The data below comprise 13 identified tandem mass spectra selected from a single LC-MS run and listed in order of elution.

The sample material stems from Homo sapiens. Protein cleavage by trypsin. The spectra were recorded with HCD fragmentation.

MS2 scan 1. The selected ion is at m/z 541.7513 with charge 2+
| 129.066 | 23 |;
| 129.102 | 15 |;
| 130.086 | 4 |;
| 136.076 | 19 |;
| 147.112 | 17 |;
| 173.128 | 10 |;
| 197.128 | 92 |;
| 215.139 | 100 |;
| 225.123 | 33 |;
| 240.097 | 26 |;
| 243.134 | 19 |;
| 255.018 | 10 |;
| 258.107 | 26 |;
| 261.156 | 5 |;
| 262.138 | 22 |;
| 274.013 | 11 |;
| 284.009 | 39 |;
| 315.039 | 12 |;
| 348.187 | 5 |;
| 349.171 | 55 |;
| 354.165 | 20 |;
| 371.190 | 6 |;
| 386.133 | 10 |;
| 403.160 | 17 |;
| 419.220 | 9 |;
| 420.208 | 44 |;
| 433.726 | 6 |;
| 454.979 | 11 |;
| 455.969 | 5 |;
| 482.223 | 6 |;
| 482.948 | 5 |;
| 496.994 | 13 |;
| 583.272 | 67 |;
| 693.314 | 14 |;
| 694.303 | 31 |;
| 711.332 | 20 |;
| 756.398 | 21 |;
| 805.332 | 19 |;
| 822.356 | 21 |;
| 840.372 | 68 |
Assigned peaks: 147.112 [y1], 262.138 [y2], 349.171 [y3], 420.208 [y4], 583.272 [y5], 711.332 [y6], 840.372 [y7], 243.134 [b2], 129.102 [y1-H2O], 130.086 [y1-NH3], 693.314 [y6-H2O], 694.303 [y6-NH3], 822.356 [y7-H2O], 225.123 [b2-H2O], 354.165 [b3-H2O], 482.223 [b4-H2O], 215.139 [a2], 240.097 [internal EQ-H2O], 258.107 [internal EQ], 371.190 [internal IEQ], 136.076 [Imm-Y]
Call: EIEQYASN(+0.98)K (0.99)

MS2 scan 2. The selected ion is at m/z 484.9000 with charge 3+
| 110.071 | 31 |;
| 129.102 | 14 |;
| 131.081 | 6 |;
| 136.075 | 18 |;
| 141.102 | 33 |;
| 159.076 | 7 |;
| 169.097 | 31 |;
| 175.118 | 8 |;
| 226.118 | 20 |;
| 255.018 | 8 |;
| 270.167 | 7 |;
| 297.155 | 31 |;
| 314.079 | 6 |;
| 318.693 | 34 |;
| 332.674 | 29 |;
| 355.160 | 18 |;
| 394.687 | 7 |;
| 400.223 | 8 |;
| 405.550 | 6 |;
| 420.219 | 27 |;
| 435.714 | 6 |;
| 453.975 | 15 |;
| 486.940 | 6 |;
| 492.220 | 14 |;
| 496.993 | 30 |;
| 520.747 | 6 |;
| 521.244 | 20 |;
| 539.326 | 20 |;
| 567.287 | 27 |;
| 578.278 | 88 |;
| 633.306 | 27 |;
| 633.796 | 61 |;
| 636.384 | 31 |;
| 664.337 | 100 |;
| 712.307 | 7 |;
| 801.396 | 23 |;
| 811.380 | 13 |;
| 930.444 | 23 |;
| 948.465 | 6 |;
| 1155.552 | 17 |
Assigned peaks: 175.118 [y1], 420.219 [y4], 567.287 [y5], 664.337 [y6], 332.674 [y6²⁺], 801.396 [y7], 930.444 [y8], 1155.552 [y10], 578.278 [y10²⁺], 169.097 [b2], 297.155 [b3], 394.687 [b7²⁺], 520.747 [y9-H2O²⁺], 521.244 [y9-NH3²⁺], 633.796 [y11-NH3²⁺], 141.102 [a2], 131.081 [internal AS-CO], 159.076 [internal AS], 226.118 [internal QP], 355.160 [internal PQE], 492.220 [internal PQEH], 110.071 [Imm-H]
Call: PAQPQEHPFASSR with an M+1 precursor (0.90)

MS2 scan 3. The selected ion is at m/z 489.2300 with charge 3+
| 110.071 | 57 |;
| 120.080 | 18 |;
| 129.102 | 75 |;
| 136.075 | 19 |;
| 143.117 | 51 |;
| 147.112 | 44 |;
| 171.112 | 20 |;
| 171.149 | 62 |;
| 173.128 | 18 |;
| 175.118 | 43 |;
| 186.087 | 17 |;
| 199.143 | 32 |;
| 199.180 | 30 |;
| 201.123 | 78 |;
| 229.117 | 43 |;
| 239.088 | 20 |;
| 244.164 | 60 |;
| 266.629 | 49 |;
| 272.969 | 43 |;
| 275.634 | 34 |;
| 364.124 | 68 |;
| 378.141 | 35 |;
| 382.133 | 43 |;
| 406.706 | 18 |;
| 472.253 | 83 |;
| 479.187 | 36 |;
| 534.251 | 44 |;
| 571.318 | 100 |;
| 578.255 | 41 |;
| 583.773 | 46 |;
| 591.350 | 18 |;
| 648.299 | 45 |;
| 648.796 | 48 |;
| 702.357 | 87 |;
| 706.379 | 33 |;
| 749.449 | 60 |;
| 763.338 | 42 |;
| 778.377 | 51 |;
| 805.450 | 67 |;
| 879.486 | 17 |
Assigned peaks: 147.112 [y1], 244.164 [y2], 472.253 [y4], 571.318 [y5], 702.357 [y6], 382.133 [b3], 479.187 [b4], 578.255 [b5], 763.338 [b7], 129.102 [y1-H2O], 364.124 [b3-H2O], 110.071 [Imm-H]
Call: EHDPVGQMVNNPK with an M+1 precursor (0.85)

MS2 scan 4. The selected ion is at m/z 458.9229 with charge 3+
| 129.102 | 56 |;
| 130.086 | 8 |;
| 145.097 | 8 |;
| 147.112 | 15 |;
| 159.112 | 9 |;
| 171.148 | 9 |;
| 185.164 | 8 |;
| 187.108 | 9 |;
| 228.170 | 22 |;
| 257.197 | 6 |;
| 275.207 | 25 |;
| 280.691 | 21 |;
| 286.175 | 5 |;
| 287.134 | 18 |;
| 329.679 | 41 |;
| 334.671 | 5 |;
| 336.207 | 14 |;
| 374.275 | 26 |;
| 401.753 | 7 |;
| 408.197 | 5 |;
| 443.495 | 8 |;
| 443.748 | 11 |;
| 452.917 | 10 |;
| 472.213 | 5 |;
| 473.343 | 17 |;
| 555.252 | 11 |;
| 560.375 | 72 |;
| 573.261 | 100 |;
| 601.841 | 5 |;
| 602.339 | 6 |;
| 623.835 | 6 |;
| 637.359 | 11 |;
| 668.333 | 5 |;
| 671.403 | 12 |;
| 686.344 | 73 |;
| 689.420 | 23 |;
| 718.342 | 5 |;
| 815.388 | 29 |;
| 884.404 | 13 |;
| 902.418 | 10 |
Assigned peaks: 147.112 [y1], 275.207 [y2], 374.275 [y3], 473.343 [y4], 560.375 [y5], 280.691 [y5²⁺], 689.420 [y6], 401.753 [y7²⁺], 601.841 [y10²⁺], 637.359 [y11²⁺], 573.261 [b5], 287.134 [b5²⁺], 686.344 [b6], 815.388 [b7], 408.197 [b7²⁺], 902.418 [b8], 129.102 [y1-H2O], 130.086 [y1-NH3], 257.197 [y2-H2O], 671.403 [y6-H2O], 336.207 [y6-H2O²⁺], 555.252 [b5-H2O], 668.333 [b6-H2O], 334.671 [b6-H2O²⁺], 884.404 [b8-H2O], 145.097 [a2], 452.917 [p-H2O³⁺], 159.112 [internal SV-CO], 187.108 [internal SV], 228.170 [internal VK], 286.175 [internal SVV], 472.213 [internal ARED], 602.339 [y10²⁺ isotope]
Call: TAREDLESVVKK (0.99)

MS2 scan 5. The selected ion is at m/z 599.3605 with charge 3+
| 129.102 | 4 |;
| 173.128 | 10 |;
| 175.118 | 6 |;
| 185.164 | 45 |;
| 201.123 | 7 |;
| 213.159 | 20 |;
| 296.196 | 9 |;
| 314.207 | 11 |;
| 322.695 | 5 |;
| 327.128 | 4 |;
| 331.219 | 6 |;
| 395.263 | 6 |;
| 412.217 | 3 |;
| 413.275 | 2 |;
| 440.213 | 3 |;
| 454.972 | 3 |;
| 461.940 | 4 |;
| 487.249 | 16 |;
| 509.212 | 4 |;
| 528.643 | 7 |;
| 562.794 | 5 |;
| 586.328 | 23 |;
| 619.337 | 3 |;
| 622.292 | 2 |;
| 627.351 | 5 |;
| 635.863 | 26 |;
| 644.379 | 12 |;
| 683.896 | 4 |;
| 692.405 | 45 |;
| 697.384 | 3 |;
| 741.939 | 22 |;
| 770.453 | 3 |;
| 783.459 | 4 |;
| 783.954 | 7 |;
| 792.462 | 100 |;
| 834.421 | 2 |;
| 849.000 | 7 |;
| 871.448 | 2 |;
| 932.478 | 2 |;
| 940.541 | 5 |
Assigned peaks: 175.118 [y1], 331.219 [y2], 644.379 [y5], 322.695 [y5²⁺], 586.328 [y10²⁺], 635.863 [y11²⁺], 692.405 [y12²⁺], 741.939 [y13²⁺], 792.462 [y14²⁺], 528.643 [y14³⁺], 849.000 [y15²⁺], 213.159 [b2], 314.207 [b3], 413.275 [b4], 627.351 [y5-NH3], 683.896 [y12-NH3²⁺], 783.459 [y14-H2O²⁺], 783.954 [y14-NH3²⁺], 296.196 [b3-H2O], 395.263 [b4-H2O], 185.164 [a2], 173.128 [internal TV-CO], 201.123 [internal TV]
Call: VITVLVGNKIDLAERR (0.99)

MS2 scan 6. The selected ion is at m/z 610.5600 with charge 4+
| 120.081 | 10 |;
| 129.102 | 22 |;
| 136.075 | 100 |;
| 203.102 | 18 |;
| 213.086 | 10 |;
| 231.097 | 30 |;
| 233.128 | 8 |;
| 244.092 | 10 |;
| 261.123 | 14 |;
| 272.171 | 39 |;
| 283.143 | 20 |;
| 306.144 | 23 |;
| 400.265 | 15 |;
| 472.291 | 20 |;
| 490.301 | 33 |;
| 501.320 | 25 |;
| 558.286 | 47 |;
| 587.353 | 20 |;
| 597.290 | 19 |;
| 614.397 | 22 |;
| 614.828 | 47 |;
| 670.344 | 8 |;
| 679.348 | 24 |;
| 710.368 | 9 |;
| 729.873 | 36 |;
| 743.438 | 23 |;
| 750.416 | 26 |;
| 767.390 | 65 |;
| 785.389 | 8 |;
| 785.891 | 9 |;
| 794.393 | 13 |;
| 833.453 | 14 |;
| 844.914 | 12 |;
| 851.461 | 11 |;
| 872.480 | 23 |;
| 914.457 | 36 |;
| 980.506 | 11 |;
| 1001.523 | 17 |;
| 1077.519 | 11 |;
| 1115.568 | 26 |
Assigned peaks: 272.171 [y2], 400.265 [y3], 614.397 [y5], 743.438 [y6], 872.480 [y7], 1001.523 [y8], 1115.568 [y9], 558.286 [y9²⁺], 614.828 [y10²⁺], 679.348 [y11²⁺], 729.873 [y12²⁺], 794.393 [y13²⁺], 844.914 [y14²⁺], 490.301 [b4], 587.353 [b5], 750.416 [b6], 851.461 [b7], 980.506 [b8], 670.344 [y11-H2O²⁺], 785.389 [y13-H2O²⁺], 472.291 [b4-H2O], 833.453 [b7-H2O], 597.290 [b10-NH3²⁺], 203.102 [internal TE-CO], 213.086 [internal TE-H2O], 231.097 [internal TE], 233.128 [internal PY-CO], 244.092 [internal NE], 261.123 [internal PY], 120.081 [Imm-F], 136.075 [Imm-Y], 785.891 [y13-H2O²⁺ isotope]
Call: KLFTPYTETEINEEELTKPR with an M+1 precursor (0.90)

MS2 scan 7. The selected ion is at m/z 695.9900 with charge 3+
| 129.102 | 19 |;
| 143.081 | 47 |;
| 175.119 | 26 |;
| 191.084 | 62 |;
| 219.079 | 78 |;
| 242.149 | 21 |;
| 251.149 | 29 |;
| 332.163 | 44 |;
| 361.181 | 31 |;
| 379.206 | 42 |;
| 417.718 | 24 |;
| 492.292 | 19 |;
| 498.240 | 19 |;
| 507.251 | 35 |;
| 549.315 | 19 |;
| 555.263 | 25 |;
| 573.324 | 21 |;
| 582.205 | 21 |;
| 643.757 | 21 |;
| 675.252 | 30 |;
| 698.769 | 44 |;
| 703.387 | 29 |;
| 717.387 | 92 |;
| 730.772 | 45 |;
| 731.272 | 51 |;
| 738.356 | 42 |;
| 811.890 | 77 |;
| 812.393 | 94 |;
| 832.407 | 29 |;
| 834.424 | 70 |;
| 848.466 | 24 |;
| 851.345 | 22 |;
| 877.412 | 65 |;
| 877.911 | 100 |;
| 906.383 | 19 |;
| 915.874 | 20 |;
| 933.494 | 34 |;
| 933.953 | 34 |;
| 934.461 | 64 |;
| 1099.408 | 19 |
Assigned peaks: 175.119 [y1], 507.251 [y5], 717.387 [y7], 832.407 [y8], 738.356 [y14²⁺], 811.890 [y15²⁺], 877.412 [y16²⁺], 933.953 [y17²⁺], 219.079 [b2], 332.163 [b3], 191.084 [a2], 812.393 [y15²⁺ isotope], 877.911 [y16²⁺ isotope], 934.461 [y17²⁺ isotope]
Call: SMIMFGSQENKDPLSASSR with an M+1 precursor (0.90)

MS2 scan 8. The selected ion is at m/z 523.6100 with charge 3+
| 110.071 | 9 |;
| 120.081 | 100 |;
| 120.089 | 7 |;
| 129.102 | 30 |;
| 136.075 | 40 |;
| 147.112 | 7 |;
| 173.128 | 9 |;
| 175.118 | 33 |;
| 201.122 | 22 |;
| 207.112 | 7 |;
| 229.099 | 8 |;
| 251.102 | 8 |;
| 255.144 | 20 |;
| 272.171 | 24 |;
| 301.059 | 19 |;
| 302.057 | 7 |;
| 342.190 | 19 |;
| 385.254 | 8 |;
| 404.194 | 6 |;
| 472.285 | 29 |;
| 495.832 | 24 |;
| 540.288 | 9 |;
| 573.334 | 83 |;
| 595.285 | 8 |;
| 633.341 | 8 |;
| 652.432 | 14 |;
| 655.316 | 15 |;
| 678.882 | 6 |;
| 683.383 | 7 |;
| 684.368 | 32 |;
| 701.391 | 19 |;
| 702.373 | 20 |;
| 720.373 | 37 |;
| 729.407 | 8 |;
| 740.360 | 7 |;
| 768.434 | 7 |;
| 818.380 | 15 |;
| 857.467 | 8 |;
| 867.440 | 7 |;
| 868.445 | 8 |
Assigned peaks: 175.118 [y1], 272.171 [y2], 385.254 [y3], 472.285 [y4], 573.334 [y5], 701.391 [y6], 633.341 [b5], 720.373 [b6], 867.440 [b7], 255.144 [y2-NH3], 683.383 [y6-H2O], 684.368 [y6-NH3], 173.128 [internal SL-CO], 201.122 [internal SL], 229.099 [internal PM], 251.102 [internal YS], 120.081 [Imm-F], 136.075 [Imm-Y], 868.445 [b7 isotope]
Call: KPMLYSFQTSLPR with an M+1 precursor (0.90)

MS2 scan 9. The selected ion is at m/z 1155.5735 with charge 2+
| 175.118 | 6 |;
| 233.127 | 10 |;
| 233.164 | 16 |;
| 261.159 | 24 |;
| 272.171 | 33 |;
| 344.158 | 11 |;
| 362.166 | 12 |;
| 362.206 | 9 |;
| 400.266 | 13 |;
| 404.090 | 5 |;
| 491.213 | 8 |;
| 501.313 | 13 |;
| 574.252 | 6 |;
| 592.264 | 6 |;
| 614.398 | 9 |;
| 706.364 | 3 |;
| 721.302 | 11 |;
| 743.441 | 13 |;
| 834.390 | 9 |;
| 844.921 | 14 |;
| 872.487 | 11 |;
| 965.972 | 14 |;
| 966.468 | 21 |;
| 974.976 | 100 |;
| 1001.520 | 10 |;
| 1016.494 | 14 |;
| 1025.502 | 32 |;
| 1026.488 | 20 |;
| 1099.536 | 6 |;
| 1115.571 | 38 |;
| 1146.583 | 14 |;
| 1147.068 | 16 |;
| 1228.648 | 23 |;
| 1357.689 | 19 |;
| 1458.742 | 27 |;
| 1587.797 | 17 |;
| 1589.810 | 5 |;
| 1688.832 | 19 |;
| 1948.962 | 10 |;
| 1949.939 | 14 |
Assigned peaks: 175.118 [y1], 272.171 [y2], 400.266 [y3], 501.313 [y4], 614.398 [y5], 743.441 [y6], 872.487 [y7], 1001.520 [y8], 1115.571 [y9], 1228.648 [y10], 1357.689 [y11], 1458.742 [y12], 1587.797 [y13], 1688.832 [y14], 844.921 [y14²⁺], 1948.962 [y16], 974.976 [y16²⁺], 1025.502 [y17²⁺], 261.159 [b2], 362.206 [b3], 965.972 [y16-H2O²⁺], 966.468 [y16-NH3²⁺], 1016.494 [y17-H2O²⁺], 233.164 [a2], 1146.583 [p-H2O²⁺], 1147.068 [p-NH3²⁺], 491.213 [internal PYTE], 592.264 [internal PYTET], 721.302 [internal PYTETE]
Call: LFTPYTETEINEEELTKPR (0.99)

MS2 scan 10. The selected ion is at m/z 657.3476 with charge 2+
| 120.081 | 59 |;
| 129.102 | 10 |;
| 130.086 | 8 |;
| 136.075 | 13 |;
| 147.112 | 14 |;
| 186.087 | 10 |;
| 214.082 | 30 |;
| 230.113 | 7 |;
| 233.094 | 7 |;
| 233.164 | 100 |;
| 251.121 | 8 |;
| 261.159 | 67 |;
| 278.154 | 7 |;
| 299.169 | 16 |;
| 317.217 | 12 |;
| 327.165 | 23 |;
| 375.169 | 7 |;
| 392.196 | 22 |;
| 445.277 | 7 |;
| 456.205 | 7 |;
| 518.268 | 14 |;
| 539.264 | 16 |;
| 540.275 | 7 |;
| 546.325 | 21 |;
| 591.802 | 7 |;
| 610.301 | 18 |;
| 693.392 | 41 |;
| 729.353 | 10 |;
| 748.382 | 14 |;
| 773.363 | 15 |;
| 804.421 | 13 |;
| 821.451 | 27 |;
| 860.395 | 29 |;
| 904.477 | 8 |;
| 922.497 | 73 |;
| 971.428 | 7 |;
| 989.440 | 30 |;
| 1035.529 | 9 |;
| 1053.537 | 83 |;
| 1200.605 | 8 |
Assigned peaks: 147.112 [y1], 317.217 [y3], 445.277 [y4], 546.325 [y5], 693.392 [y6], 821.451 [y7], 922.497 [y8], 1053.537 [y9], 1200.605 [y10], 261.159 [b2], 392.196 [b3], 129.102 [y1-H2O], 130.086 [y1-NH3], 804.421 [y7-NH3], 1035.529 [y9-H2O], 518.268 [y9-H2O²⁺], 591.802 [y10-H2O²⁺], 233.164 [a2], 186.087 [internal QG], 230.113 [internal TQ], 233.094 [internal MT], 299.169 [internal QGL], 120.081 [Imm-F]
Call: LFMTQFTQGLK (0.99)

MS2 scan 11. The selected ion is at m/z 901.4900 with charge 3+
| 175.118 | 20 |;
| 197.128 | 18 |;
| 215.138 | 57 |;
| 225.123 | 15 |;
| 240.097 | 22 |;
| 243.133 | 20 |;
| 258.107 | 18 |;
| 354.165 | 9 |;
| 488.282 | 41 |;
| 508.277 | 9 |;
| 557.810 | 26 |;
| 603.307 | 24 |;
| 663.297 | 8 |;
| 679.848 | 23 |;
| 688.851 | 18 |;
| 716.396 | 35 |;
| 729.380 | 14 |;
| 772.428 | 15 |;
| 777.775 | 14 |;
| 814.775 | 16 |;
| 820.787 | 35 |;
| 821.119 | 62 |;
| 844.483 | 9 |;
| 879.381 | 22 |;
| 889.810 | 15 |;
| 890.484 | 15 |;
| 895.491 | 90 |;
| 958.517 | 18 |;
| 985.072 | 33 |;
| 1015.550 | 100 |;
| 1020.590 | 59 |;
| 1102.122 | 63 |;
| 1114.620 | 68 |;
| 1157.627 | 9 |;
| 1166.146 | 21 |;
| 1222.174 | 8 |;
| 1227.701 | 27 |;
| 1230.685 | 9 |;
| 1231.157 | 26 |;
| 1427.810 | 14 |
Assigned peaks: 175.118 [y1], 488.282 [y4], 603.307 [y5], 716.396 [y6], 844.483 [y7], 958.517 [y8], 1015.550 [y9], 508.277 [y9²⁺], 1114.620 [y10], 557.810 [y10²⁺], 1227.701 [y11], 1427.810 [y13], 985.072 [y18²⁺], 1020.590 [y19²⁺], 1102.122 [y20²⁺], 1166.146 [y21²⁺], 777.775 [y21³⁺], 1230.685 [y22²⁺], 820.787 [y22³⁺], 243.133 [b2], 663.297 [b5], 688.851 [b12²⁺], 1157.627 [y21-NH3²⁺], 1222.174 [y22-NH3²⁺], 225.123 [b2-H2O], 354.165 [b3-H2O], 679.848 [b12-H2O²⁺], 729.380 [b13-H2O²⁺], 215.138 [a2], 895.491 [p-H2O³⁺], 240.097 [internal EQ-H2O], 258.107 [internal EQ], 821.119 [y22³⁺ isotope]
Call: EIEQYASNKVITVLVGNKIDLAER (0.99)

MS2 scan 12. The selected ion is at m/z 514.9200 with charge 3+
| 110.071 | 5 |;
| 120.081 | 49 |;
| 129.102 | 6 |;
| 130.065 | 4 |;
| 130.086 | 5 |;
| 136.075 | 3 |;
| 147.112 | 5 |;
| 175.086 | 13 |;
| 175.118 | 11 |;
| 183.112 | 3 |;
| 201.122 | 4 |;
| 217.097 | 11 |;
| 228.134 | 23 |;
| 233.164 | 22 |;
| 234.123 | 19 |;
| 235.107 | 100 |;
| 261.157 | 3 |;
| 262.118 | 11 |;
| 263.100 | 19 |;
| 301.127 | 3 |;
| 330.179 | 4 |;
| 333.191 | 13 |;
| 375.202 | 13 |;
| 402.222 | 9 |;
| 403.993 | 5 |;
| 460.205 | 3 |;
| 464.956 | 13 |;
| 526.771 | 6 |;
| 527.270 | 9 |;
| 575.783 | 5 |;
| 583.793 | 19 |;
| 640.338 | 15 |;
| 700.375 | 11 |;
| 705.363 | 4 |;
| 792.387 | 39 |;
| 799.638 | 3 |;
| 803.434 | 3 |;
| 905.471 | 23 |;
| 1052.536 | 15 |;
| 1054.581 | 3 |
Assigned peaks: 147.112 [y1], 333.191 [y2], 705.363 [y5], 792.387 [y6], 905.471 [y7], 1052.536 [y8], 526.771 [y8²⁺], 583.793 [y9²⁺], 640.338 [y10²⁺], 263.100 [b2], 129.102 [y1-H2O], 130.086 [y1-NH3], 235.107 [a2], 183.112 [internal IS-H2O], 201.122 [internal IS], 228.134 [internal IN], 233.164 [internal FI-CO], 234.123 [internal NF-CO], 261.157 [internal FI], 262.118 [internal NF], 375.202 [internal FIN], 460.205 [internal SDKE], 120.081 [Imm-F], 527.270 [y8²⁺ isotope]
Call: DFINFISDKEWK with an M+1 precursor (0.85)

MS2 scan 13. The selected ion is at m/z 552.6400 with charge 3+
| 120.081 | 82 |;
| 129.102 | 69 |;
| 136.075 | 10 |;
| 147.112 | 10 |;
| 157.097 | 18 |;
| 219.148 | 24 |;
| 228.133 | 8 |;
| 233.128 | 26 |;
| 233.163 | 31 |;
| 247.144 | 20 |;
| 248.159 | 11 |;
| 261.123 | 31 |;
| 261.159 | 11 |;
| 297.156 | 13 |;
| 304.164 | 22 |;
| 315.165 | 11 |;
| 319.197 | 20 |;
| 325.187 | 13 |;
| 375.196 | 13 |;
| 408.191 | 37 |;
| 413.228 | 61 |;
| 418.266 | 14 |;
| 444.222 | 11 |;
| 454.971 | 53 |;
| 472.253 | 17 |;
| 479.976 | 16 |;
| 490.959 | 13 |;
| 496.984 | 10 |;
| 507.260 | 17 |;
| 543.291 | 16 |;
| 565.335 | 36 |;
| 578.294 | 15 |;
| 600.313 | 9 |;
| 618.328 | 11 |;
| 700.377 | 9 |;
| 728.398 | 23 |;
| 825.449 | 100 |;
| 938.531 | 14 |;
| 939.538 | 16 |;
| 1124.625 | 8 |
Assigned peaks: 147.112 [y1], 248.159 [y2], 319.197 [y3], 418.266 [y4], 565.335 [y5], 728.398 [y6], 825.449 [y7], 413.228 [y7²⁺], 938.531 [y8], 1124.625 [y10], 157.097 [b2], 304.164 [b3], 618.328 [b6], 600.313 [b6-H2O], 129.102 [a2], 219.148 [internal VF-CO], 228.133 [internal VQ], 233.128 [internal PY-CO], 247.144 [internal VF], 261.123 [internal PY], 297.156 [internal VQS-H2O], 315.165 [internal VQS], 408.191 [internal PYF], 507.260 [internal PYFV], 578.294 [internal PYFVA], 120.081 [Imm-F], 136.075 [Imm-Y], 939.538 [y8 isotope]
Call: GVFVQSVLPYFVATK with an M+1 precursor (0.85)